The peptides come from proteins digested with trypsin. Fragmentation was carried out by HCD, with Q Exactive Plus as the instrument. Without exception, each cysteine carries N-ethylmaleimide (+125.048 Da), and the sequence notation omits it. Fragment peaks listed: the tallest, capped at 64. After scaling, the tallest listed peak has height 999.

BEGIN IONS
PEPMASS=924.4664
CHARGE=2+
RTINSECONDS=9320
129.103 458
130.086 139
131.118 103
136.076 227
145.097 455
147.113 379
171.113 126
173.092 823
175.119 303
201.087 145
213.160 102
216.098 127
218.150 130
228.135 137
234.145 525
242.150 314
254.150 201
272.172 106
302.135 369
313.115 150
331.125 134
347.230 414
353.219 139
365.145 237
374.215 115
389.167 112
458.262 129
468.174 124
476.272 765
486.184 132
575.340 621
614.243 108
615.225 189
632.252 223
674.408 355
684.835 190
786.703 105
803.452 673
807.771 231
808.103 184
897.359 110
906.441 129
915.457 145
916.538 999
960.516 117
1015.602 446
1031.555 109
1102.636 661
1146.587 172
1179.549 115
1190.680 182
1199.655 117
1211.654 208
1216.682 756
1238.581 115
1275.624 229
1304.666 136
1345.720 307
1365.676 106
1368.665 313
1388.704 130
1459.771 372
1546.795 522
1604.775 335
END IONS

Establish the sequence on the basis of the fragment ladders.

Precursor m/z 924.4664 at 2+ works out to 1846.918 Da neutral mass.

y series from the C-terminal end, starting value H2O + H+ (19.018):
y1 147.113: +128.095 = K
y2 234.145: +87.032 = S
y3 347.230: +113.085 = L/I
y4 476.272: +129.042 = E
y5 575.340: +99.068 = V
y6 674.408: +99.068 = V
y7 803.452: +129.044 = E
y8 916.538: +113.086 = L/I
y9 1015.602: +99.064 = V
y10 1102.636: +87.034 = S
y11 1216.682: +114.046 = N
y12 1345.720: +129.038 = E
y13 1459.771: +114.051 = N
y14 1546.795: +87.024 = S
Difference between MH+ and the last y ion: 301.13 = an unread stretch

The b series is read from the N-terminus and starts from a proton (1.007):
b2 173.092: +172.085 = a gap, perhaps A + T
b3 302.135: +129.043 = E
b4 389.167: +87.032 = S
b6 632.252: +243.085 = a gap, perhaps D + Q, or E + N, or G + W

Sequence with mass gaps: [172.085 Da]ESNENSVLEVVELSK. Leu and Ile weigh the same, so both are written L.

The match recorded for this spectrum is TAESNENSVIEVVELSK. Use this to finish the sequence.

TA accounts for the 172.085 gap (calc. 172.085).
Total: 1846.916 Da calculated, 1846.918 Da from the precursor.

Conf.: 99%
Ions assigned:
mz,ion
129.103,y1-H2O
130.086,y1-NH3
145.097,a2
147.113,y1
173.092,b2
201.087,int AE
213.160,int VI
234.145,y2
302.135,b3
313.115,int ESN-H2O
331.125,int ESN
347.230,y3
389.167,b4
458.262,y4-H2O
476.272,y4
486.184,b5-NH3
575.340,y5
614.243,b6-H2O
615.225,b6-NH3
632.252,b6
674.408,y6
803.452,y7
915.457,prec-H2O++
916.538,y8
1015.602,y9
1102.636,y10
1199.655,y11-NH3
1216.682,y11
1345.720,y12
1459.771,y13
1546.795,y14